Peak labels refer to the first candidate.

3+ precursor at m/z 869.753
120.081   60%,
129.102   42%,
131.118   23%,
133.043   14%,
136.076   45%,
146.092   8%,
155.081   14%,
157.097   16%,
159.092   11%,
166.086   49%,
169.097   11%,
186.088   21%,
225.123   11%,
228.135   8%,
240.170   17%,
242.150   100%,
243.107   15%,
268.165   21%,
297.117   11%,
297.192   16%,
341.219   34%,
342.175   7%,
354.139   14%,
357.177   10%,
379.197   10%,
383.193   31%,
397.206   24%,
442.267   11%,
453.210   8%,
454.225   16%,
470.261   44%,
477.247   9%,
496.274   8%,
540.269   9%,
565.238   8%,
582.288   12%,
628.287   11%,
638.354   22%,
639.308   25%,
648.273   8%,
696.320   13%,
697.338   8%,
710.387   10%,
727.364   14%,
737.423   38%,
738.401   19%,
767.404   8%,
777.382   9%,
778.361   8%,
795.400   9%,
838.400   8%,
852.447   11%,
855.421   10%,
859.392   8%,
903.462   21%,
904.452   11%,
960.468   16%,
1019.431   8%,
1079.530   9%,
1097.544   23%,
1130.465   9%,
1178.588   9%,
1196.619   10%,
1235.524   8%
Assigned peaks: 166.086 [y1 +F]; 903.462 [y9]; 242.150 [b2 +LQ]; 341.219 [b3 +V]; 470.261 [b4 +E]; 638.354 [b6 +PA]; 737.423 [b7 +V]; 852.447 [b8 +D]; 1097.544 [b11 +TSG]; 1196.619 [b12 +V]; 225.123 [b2-NH3]; 1079.530 [b11-H2O]; 442.267 [a4]; 129.102 [int GV-CO]; 155.081 [int GP]; 157.097 [int GV]; 169.097 [int PA]; 186.088 [int GQ]; 228.135 [int QV]; 243.107 [int GQG]; 268.165 [int PAV]; 342.175 [int GQGV]; 357.177 [int QVE]; 383.193 [int PAVD]; 397.206 [int VEPA]; 582.288 [int PGIEGQ]; 120.081 [imm(F)]; 133.043 [imm(C(cam))]; 136.076 [imm(Y)]
Best match: LQVEPAVDTSGVQC(cam)YGPGIEGQGVF, probability 90%
Mods: carbamidomethylation on C14; Formula: C114H175N29O39S; Share of listed intensity explained: 65%; Bond coverage: 10 of 24; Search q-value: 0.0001; Species: Homo sapiens

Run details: Sample from Homo sapiens. Digestion was done with trypsin. Precursors were fragmented using HCD; instrument: LTQ Orbitrap Elite.